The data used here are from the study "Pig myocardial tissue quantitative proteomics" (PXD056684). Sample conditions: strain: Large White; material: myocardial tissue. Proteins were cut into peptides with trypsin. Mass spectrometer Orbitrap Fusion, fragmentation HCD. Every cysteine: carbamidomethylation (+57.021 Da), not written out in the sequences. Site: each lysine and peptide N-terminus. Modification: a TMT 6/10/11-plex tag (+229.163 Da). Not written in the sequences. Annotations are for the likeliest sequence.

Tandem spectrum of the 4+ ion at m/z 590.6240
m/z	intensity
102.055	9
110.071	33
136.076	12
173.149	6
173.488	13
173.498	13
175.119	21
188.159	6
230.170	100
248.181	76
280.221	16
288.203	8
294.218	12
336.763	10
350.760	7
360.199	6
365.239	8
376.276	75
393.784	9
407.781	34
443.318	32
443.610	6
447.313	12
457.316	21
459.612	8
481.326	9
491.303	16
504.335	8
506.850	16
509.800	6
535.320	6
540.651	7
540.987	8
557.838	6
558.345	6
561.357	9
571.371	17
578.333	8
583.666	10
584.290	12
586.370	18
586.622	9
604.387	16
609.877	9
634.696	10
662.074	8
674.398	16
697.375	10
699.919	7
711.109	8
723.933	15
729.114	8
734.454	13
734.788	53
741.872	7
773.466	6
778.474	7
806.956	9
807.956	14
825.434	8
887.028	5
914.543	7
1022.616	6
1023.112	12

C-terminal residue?
K = lysine.

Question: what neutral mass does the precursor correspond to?
Neutral mass = 4 × (m/z − 1.00728) = 2358.467 Da.

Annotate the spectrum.
y1 (376.28); y2 (491.30); y3 (604.39); y4++ (481.33); y6++ (609.88); y7++ (674.40); y8++ (723.93); y9++ (773.47); y11++ (887.03); b1++ (294.22); b2++ (350.76); b3++ (407.78); b4++ (457.32); b5++ (506.85); b6++ (571.37); b8++ (699.92); b11+++ (662.07); prec-NH3++++ (586.37); immonium E (102.06); cleaved tag (230.17); prec-NH3++++ 13C (586.62)

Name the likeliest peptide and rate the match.
KLNVVEQEKIDK
P(correct): 0.99
Other contenders: n/a
Likely co-fragmented peptide: KKM[Oxidation]EGDLNEMEIQLSHANR [z=5] - y1 (175.12); y3 (360.20); y5 (584.29); y6 (697.38); y7 (825.43)